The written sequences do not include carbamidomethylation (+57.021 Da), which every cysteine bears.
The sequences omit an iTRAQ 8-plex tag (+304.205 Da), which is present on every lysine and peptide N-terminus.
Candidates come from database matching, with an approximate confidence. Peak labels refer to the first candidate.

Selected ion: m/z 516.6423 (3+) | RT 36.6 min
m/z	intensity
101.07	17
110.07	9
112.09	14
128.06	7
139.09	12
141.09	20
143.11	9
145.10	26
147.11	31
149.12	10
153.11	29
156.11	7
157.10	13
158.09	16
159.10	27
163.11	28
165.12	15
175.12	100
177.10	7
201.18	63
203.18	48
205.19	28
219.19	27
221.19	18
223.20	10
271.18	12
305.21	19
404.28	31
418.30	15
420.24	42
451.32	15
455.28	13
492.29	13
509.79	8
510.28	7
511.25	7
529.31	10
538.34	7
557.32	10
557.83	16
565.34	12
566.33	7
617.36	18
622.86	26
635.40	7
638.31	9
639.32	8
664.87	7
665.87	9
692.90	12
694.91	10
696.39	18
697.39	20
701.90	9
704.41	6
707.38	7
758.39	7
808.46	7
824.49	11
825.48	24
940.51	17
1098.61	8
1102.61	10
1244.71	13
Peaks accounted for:
175.12 → y1+ +R
492.29 → y4+ +GFI
696.39 → y6+ +GF
420.24 → b1+ +D
455.28 → b3++ +KG
557.32 → b5++ +FG
158.09 → y1-NH3+
271.18 → y2-NH3+
112.09 → imm. R-NH3
First choice: DKGFGFIR
Confidence: 0.99
Mods: only the fixed ones
Elemental formula: C58[13C]14H114N18[15N]2O17
Calculated monoisotopic mass: 1546.9081 Da
Precursor error: -2.0 ppm
Share of listed intensity explained: 22%
Bonds covered: 6 of 7
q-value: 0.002
Precursor neutral mass: 1546.905 Da
Order not fixed by the main ion series: F6-I7

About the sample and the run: The analysed material came from Capra hircus. Conditions of this sample: strain: Anhui white goat; material: ovary; itraq mix: prepubertal and pubertal ovaries. Digestion of the proteins employed trypsin. Source instrument: Q Exactive HF.